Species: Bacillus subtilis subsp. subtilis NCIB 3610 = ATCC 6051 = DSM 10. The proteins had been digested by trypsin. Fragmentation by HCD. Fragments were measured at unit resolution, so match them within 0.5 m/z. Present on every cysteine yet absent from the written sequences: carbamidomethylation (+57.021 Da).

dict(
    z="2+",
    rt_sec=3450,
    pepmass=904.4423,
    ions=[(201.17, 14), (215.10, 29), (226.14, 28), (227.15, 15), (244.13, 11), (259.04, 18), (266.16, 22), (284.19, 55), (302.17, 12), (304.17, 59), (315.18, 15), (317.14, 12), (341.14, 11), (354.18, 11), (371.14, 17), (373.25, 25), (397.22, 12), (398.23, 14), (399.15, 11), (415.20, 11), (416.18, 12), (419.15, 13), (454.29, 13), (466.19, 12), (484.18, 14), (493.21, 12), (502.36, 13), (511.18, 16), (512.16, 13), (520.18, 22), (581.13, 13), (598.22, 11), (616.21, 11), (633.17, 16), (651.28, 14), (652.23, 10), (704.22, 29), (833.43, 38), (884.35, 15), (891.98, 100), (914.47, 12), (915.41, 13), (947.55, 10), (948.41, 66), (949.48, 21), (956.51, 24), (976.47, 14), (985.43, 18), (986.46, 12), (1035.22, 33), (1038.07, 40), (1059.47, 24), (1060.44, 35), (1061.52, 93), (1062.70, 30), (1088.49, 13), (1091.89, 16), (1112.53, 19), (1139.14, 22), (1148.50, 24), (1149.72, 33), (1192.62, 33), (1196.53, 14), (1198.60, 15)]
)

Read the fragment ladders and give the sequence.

Precursor m/z 904.4423, charge 2+, neutral mass 1806.870 Da.

The y-ion series, read from the C-terminus, with a start of 19.018 (water plus a proton):
y2 304.17: +285.15 = maybe E + R, or V + W; order not shown
y3 419.15: +114.98 = D
y4 520.18: +101.03 = T
y5 633.17: +112.99 = L/I
y6 704.22: +71.05 = A
y7 833.43: +129.21 = E
y8 948.41: +114.98 = D
y9 1061.52: +113.11 = L/I
y10 1192.62: +131.10 = M
What remains between the final y ion and the whole peptide (MH+)? 615.26 = a stretch that the mass alone does not identify

Reading the b ions from the N-terminus, with a proton (1.007) as the start:
b2 215.10: +214.09 = maybe D + V, or L/I + T; order not shown
b3 302.17: +87.07 = S
b4 415.20: +113.03 = L/I
b5 502.36: +87.16 = S

From b 502.36, y 1192.62 and the neutral mass: 113.90 = N

Reading, N- to C-terminus: [gap 214.09]SLSNMLDEALTD[gap 285.15] (unresolved stretches are given as masses). L = Leu or Ile.

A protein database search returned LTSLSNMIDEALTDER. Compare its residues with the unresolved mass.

214.09 = LT (calculated 214.132)
285.15 = ER (calculated 285.144)
Calculated mass 1806.867 Da; observed 1806.870 Da.

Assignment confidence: 99%
Peak assignments:
215.10  b2
284.19  b3-H2O
302.17  b3
304.17  y2
397.22  b4-H2O
415.20  b4
419.15  y3
484.18  b5-H2O
502.36  b5
520.18  y4
598.22  b6-H2O
616.21  b6 or y5-NH3
633.17  y5
704.22  y6
833.43  y7
948.41  y8
949.48  y8 13C
1061.52  y9
1062.70  y9 13C
1192.62  y10